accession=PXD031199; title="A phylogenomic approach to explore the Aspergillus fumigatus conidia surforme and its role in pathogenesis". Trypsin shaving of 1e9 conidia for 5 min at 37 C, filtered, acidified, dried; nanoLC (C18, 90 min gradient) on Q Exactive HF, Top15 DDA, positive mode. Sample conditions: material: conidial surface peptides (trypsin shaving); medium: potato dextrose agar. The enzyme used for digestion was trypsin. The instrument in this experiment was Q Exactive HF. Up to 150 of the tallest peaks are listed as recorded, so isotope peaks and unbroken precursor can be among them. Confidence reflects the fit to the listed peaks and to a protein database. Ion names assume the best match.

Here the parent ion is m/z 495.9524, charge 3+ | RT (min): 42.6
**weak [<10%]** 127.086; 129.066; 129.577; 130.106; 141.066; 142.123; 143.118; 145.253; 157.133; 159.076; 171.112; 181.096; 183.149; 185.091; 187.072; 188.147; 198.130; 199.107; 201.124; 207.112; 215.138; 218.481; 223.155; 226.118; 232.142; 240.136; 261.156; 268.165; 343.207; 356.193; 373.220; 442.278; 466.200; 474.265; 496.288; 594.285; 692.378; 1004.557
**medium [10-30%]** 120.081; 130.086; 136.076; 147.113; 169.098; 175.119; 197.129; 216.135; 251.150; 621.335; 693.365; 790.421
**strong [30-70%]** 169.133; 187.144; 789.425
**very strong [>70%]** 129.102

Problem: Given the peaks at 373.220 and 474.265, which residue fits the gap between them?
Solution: A residue mass of 101.048, that of threonine (T), matches the observed gap of 101.045.

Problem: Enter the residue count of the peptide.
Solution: Peptide length = 14 residues.

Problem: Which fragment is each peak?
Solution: 789.43 (y7+); 187.14 (a2+); 175.12 (y1+); 120.08 (F immonium); 197.13 (b2-H2O+); 621.34 (y5+); 268.17 (int PVA); 215.14 (b2+); 373.22 (y3+); 1004.56 (y9+); 692.38 (y6+); 474.27 (y4+); 356.19 (y3-NH3+); 198.13 (b2-H2O+ isotope); 188.15 (a2+ isotope)

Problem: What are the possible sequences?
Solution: TLPVASKPAFTPTR [0.99]

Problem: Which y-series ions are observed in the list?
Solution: y1, y3, y4, y5, y6, y7 and y9.